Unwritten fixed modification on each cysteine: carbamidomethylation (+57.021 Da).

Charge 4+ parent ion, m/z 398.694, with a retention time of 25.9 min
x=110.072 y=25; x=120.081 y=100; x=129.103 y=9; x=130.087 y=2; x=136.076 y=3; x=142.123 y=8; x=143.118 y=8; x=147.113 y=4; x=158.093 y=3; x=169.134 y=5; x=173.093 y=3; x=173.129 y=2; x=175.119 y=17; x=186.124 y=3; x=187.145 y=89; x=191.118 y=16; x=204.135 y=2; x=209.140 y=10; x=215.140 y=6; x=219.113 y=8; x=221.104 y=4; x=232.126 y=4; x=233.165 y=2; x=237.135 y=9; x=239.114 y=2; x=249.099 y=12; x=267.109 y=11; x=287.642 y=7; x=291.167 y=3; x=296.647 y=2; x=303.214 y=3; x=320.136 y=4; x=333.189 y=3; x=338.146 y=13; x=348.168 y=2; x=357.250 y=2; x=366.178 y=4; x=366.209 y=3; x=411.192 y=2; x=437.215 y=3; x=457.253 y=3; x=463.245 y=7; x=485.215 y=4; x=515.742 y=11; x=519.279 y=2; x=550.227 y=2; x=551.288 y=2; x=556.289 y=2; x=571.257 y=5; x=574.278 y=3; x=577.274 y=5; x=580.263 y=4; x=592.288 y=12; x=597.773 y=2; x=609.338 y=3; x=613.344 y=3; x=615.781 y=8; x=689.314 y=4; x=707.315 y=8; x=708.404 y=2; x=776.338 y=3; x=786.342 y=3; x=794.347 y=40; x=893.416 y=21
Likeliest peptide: TIFAEHVSDECKR
Conf.: 99%
Modified residues: only the fixed ones | Chemical formula: C67H106N20O23S | Theoretical neutral mass: 1590.7460 Da | Explained intensity: 83% | Backbone bonds with an ion: 11 of 12 | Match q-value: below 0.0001 | Species: Dicentrarchus labrax
Peaks accounted for: 120.08 is F immonium, 187.15 is a2, 794.35 is y6, 110.07 is H immonium, 893.42 is y7, 175.12 is y1, 191.12 is internal FA-CO, 338.15 is internal AEH, 249.10 is internal EH-H2O, 592.29 is y4, 515.74 is y8^2+, 267.11 is internal EH, 209.14 is internal HV-CO, 237.14 is internal HV, 615.78 is y10^2+, 219.11 is internal FA, 707.32 is y5, 463.25 is y3, 287.64 is y4-H2O^2+, 215.14 is b2, 571.26 is y9-H2O^2+, 580.26 is y9^2+, 689.31 is y11^2+, 320.14 is internal AEH-H2O, 485.22 is internal FAEH, 232.13 is y3^2+, 366.18 is internal EHV, 303.21 is y2, 437.22 is internal AEHV, 776.34 is y6-H2O, 574.28 is y4-H2O, 158.09 is y1-NH3, 239.11 is internal EH-CO, 296.65 is y4^2+, 348.17 is internal EHV-H2O

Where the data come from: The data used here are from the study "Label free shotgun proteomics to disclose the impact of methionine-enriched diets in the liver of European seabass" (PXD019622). Taxonomy: Dicentrarchus labrax. Experimental condition: material: liver; time: 85 days of feeding. Digestion enzyme: trypsin. The data come from Q Exactive.